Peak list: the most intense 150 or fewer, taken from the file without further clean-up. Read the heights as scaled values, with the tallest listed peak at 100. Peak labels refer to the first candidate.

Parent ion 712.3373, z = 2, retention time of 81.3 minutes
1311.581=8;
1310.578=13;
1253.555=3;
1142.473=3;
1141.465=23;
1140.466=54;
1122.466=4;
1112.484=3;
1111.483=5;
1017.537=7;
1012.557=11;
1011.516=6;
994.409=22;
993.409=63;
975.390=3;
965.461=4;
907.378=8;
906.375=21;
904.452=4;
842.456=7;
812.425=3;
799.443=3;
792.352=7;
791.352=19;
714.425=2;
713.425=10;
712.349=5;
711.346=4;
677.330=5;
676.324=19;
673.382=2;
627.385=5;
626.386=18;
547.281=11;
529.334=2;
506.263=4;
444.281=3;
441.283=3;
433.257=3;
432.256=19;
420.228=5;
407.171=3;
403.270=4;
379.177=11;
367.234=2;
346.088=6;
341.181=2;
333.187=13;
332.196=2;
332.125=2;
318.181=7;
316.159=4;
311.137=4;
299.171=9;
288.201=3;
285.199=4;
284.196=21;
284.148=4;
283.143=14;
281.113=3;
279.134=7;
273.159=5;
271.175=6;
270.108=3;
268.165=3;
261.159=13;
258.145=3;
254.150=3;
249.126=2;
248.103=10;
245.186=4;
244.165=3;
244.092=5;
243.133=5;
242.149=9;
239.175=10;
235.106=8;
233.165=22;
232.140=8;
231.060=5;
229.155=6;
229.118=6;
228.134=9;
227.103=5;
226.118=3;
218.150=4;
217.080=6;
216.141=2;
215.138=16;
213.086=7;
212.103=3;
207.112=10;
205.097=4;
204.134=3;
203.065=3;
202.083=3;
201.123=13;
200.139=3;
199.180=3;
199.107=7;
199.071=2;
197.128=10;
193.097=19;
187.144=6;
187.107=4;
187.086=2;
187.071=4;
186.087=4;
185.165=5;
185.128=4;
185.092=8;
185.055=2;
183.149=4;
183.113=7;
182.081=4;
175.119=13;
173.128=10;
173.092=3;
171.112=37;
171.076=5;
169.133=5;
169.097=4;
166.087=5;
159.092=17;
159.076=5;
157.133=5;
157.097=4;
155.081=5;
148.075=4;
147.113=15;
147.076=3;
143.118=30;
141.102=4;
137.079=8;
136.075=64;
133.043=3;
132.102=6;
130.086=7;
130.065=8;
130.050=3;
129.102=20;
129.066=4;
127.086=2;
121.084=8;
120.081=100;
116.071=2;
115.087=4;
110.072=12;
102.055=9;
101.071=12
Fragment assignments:
102.055,imm. E
120.081,imm. F
121.084,imm. F 13C
143.118,a2
159.076,TG internal
171.112,b2
173.128,VT-CO internal
175.119,y1
183.113,VT-H2O internal
185.055,SD-H2O internal
201.123,VT internal
203.065,SD internal
207.112,FS-CO internal
231.060,DD internal
232.140,y2
233.165,IF-CO internal
235.106,FS internal
258.145,VTG internal
261.159,IF internal
284.196,b3
285.199,b3 13C
316.159,y3-NH3
318.181,GIF internal
333.187,y3
432.256,y4
433.257,y4 13C
547.281,y5
676.324,y6
677.330,y6 13C
791.352,y7
792.352,y7 13C
906.375,y8
907.378,y8 13C
975.390,y9-H2O
993.409,y9
994.409,y9 13C
1122.466,y10-H2O
1140.466,y10
1141.465,y10 13C
1142.473,y10 13C2
1253.555,y11
1310.578,y12
1311.581,y12 13C
Top hit: IGIFSDDEDVTGR
Assignment confidence: 99%
Modifications: none; Error: -1.9 ppm; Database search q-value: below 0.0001; Observed mass: 1422.660 Da; Order not fixed by the main ion series: none

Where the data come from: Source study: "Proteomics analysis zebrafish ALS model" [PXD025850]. This one is from Danio rerio. Sample conditions: material: whole larvae; time: 6 days post fertilization. Digestion was done with trypsin. The peptides were measured on Q Exactive.